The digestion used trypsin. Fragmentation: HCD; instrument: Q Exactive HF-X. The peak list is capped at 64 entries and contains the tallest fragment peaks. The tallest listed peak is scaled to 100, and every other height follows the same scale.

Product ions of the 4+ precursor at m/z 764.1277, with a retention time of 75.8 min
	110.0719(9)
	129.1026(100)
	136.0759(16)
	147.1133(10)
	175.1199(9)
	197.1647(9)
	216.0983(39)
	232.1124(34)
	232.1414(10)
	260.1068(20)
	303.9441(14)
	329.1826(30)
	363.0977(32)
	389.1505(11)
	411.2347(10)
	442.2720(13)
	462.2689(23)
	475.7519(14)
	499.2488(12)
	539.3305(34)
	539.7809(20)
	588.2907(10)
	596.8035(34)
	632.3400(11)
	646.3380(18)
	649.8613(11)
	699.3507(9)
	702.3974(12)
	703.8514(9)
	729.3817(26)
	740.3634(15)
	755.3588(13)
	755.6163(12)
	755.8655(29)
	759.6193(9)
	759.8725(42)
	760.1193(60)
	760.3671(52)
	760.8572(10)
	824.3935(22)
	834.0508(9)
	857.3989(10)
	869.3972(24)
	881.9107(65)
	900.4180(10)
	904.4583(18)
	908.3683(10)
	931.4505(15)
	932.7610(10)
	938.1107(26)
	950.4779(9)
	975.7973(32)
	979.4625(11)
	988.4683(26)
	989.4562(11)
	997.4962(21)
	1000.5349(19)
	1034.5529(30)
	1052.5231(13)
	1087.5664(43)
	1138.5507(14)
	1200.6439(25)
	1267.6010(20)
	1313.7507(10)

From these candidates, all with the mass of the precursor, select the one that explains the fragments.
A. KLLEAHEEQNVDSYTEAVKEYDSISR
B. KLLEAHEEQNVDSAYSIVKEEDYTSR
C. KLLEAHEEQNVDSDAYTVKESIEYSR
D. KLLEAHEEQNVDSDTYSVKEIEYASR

Pick A, KLLEAHEEQNVDSYTEAVKEYDSISR. How many b and y ions does each candidate match? 22 for A, 16 for B, 16 for C and 16 for D.

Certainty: 99%
Assigned peaks: 110.07 immonium H, 136.08 immonium Y, 175.12 y1, 411.23 b7^2, 462.27 y4, 475.75 b8^2, 499.25 y8^2, 539.78 b9^2, 588.29 b10-NH3^2, 596.80 b10^2, 646.34 b11^2, 699.35 y12^2, 703.85 b12^2, 740.36 y6, 759.62 precursor-H2O^4, 759.87 precursor-NH3^4, 760.12 precursor-NH3^4 M+1, 760.37 precursor-NH3^4 M+2, 824.39 y14^2, 857.40 y22^3, 869.40 y7, 881.91 y15^2, 900.42 y23^3, 931.45 y16^2, 938.11 y24^3, 975.80 y25^3, 979.46 b17^2, 988.47 y17^2, 997.50 y8